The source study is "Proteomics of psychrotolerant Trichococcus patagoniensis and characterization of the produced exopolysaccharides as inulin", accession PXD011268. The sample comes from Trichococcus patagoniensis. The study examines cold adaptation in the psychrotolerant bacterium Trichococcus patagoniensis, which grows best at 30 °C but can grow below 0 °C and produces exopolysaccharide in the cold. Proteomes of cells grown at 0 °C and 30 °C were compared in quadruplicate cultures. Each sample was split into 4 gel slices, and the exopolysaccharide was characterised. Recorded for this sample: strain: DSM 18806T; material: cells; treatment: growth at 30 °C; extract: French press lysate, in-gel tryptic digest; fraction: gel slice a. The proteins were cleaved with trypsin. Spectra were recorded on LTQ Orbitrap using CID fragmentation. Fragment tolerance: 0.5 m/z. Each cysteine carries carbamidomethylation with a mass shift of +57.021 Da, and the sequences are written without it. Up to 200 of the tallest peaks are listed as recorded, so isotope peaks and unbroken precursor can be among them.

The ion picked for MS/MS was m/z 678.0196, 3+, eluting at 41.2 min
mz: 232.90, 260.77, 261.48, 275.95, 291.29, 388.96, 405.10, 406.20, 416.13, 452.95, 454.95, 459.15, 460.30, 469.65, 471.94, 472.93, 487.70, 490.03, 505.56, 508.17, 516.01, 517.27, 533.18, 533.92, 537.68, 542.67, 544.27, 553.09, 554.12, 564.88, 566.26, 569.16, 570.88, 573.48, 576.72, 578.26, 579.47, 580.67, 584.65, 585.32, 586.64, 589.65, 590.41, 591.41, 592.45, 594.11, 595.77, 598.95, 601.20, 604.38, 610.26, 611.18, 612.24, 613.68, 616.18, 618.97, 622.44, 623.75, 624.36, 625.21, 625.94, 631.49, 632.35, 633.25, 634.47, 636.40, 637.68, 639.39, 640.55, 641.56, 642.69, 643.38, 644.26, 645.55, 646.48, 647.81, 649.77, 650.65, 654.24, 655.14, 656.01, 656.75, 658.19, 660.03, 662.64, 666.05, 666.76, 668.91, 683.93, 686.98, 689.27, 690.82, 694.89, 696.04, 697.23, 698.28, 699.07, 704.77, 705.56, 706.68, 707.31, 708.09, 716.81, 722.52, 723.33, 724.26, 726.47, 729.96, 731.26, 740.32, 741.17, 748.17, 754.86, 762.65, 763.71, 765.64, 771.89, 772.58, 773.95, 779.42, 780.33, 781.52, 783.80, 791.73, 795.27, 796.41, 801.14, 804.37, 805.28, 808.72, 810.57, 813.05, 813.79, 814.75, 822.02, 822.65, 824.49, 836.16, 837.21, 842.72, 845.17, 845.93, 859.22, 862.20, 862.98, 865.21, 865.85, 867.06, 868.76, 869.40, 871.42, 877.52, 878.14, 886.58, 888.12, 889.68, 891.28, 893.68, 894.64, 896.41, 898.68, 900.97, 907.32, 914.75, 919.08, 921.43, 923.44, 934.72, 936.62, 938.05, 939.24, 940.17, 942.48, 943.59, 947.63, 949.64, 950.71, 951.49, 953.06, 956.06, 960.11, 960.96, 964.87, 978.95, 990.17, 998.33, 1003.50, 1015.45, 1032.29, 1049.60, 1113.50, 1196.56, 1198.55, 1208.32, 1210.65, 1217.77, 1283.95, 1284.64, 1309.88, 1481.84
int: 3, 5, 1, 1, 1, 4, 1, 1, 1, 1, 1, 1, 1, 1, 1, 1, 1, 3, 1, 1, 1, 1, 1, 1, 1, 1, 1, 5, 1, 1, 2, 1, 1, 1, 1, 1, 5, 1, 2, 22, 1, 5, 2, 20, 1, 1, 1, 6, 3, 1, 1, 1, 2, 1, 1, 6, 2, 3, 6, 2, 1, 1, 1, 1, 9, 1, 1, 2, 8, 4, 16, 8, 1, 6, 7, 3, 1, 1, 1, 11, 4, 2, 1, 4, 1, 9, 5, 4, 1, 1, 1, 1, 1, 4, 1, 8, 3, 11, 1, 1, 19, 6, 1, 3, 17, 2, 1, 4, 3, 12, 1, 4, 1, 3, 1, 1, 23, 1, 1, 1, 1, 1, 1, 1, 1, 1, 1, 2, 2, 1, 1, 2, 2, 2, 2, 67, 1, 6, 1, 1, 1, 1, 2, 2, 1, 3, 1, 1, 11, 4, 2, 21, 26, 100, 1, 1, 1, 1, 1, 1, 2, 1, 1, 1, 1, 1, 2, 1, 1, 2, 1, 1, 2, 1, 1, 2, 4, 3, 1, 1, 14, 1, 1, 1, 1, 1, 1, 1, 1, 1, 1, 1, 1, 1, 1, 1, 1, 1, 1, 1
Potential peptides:
1) IFQTEEPTHLLVAFDSGK: 0.99
Modified residues: none; Formula: C93H142N22O29; Calculated mass: 2031.0313 Da; Error: +2.8 ppm; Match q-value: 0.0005; Species: Trichococcus patagoniensis; Precursor neutral mass: 2031.037 Da
Ions assigned:
- 553.09: y5
- 554.12: y5 M+1
- 585.32: y11-H2O²⁺ or y16-H2O³⁺
- 591.41: y16³⁺ or a5
- 598.95: b10²⁺
- 601.20: b5-H2O
- 624.36: y6
- 625.21: y6 M+1
- 640.55: y17³⁺
- 642.69: y12²⁺
- 655.14: b11²⁺
- 704.77: b12²⁺
- 707.31: y13²⁺
- 723.33: y7
- 724.26: y7 M+1
- 740.32: b13²⁺
- 748.17: b6
- 771.89: y14²⁺
- 822.65: y15²⁺
- 877.52: y16-H2O²⁺
- 886.58: y16²⁺
- 949.64: y9
- 960.11: y17²⁺